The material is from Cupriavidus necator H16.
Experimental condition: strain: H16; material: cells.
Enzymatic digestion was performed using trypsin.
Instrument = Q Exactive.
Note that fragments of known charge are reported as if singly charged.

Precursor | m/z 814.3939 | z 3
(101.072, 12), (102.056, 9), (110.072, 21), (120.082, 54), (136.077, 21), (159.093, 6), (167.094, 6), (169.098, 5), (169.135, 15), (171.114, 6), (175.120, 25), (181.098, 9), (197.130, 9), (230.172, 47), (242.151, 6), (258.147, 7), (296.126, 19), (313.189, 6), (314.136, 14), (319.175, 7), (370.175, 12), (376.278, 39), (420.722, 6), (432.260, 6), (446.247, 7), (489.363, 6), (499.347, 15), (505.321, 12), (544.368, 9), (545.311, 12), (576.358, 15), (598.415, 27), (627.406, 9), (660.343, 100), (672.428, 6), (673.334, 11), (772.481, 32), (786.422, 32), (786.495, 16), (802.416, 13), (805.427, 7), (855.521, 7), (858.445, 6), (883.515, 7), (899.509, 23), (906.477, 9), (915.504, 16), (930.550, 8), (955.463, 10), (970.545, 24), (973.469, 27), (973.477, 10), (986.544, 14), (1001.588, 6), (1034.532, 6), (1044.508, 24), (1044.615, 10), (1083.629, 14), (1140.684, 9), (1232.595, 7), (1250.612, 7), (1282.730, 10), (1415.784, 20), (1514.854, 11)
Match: (+229.16)-ESVDPTDAFSEQTM(+15.99)ELLQR
Match confidence: 99%
Mods: a TMT 6/10/11-plex tag on the N-terminus and oxidation on M14 | Monoisotopic mass: 2440.1631 Da | Intensity explained: 41% | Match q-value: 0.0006 | Measured neutral mass: 2440.160 Da | Stretches of unproven order: E1-S2, P5-T6, S10-E11, M14-Q18
Fragment assignments: 101.072 is imm Q | 102.056 is imm E | 120.082 is imm F | 175.120 is y1 | 230.172 is whole tag | 296.126 is DPT-H2O internal | 314.136 is DPT internal | 446.247 is b2 | 545.311 is b3 | 660.343 is b4 | 805.427 is y6 | 858.445 is b6 | 906.477 is y7 | 955.463 is b7-H2O | 973.469 is b7 | 1034.532 is y8 | 1044.508 is b8 | 1232.595 is y10-H2O | 1250.612 is y10